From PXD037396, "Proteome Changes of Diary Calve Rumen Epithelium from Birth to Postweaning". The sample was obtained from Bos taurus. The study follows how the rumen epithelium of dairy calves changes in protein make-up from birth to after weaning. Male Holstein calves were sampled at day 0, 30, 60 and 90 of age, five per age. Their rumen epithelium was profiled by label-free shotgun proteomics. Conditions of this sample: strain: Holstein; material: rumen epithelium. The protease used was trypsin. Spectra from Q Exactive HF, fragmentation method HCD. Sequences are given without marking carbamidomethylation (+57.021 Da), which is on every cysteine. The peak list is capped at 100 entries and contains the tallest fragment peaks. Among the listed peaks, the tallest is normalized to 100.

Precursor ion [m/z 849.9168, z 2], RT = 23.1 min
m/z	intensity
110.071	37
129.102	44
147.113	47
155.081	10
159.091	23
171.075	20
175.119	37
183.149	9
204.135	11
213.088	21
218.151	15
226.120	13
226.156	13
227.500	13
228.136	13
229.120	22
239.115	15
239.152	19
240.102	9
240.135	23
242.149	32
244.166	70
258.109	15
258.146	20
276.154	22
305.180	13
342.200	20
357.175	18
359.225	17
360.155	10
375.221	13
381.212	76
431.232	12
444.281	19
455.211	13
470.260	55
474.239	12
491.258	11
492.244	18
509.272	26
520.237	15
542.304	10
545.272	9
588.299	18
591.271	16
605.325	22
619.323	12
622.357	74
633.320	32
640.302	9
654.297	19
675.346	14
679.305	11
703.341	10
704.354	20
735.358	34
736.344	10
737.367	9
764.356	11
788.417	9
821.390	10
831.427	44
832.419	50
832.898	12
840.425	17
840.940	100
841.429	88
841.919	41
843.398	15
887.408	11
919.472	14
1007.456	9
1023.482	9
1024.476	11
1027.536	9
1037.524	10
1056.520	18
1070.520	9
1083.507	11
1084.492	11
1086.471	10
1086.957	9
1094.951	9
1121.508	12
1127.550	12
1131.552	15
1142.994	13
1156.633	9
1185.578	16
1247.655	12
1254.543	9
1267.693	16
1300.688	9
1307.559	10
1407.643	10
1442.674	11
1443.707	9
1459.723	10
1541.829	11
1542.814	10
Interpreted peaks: y1 +K = 147.113, y2 +E = 276.154, y3 +V = 375.221, y5 +NW = 675.346, y6 +I = 788.417, y7 +M = 919.472, y8 +H = 1056.520, y9 +E = 1185.578, y11 +EQ = 1442.674, b8 = 1024.476, y1-H2O = 129.102, y2-H2O = 258.146, b2-H2O = 239.152, b2-NH3 = 240.135, b8-NH3 = 1007.456, b9-NH3 = 1121.508, b10-NH3 = 1307.559, b10-NH3++ = 654.297, b11-H2O++ = 703.341, immonium H = 110.071, immonium W = 159.091
Interpretation: QKEQEHMINWVEK (prob. 0.99)
Modifications: none
Mass error: -0.3 ppm
Backbone bonds with an ion: 9 of 12
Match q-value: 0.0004
Source protein: ATP synthase peripheral stalk subunit b, mitochondrial (ATP5PB, P13619)
Residues whose order the peaks leave open: Q1-K2, E3-Q4, N9-W10